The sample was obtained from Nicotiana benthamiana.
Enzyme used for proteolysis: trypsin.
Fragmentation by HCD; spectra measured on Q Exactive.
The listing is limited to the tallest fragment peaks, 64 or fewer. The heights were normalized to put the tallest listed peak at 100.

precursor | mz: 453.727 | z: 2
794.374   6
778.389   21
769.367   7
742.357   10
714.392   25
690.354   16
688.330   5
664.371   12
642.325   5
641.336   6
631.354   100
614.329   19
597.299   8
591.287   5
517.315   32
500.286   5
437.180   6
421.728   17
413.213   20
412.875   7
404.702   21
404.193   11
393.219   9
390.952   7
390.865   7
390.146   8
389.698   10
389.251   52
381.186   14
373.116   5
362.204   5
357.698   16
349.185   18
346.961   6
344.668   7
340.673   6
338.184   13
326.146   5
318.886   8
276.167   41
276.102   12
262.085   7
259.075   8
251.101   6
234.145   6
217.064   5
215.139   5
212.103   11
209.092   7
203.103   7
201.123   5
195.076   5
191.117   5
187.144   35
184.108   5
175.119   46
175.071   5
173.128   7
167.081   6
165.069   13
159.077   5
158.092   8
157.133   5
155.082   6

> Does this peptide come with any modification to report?
Yes, this peptide has oxidation on M3.

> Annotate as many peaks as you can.
175.119 [y1+ +R], 276.167 [y2+ +T], 389.251 [y3+ +L], 517.315 [y4+ +Q], 631.354 [y5+ +N], 778.389 [y6+ +M(+15.99)], 389.698 [y6++], 276.102 [b3+ +GAM(+15.99)], 390.146 [b4+ +N], 158.092 [y1-NH3+], 500.286 [y4-NH3+], 614.329 [y5-NH3+], 714.392 [y6-CH4SO+], 357.698 [y6-CH4SO++], 381.186 [y6-NH3++], 212.103 [b3-CH4SO+], 326.146 [b4-CH4SO+], 373.116 [b4-NH3+], 421.728 [precursor-CH4SO++], 187.144 [int(LT-CO)], 215.139 [int(LT)], 262.085 [int(M(+15.99)N)]

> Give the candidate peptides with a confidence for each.
GAM(+15.99)NQLTR 99%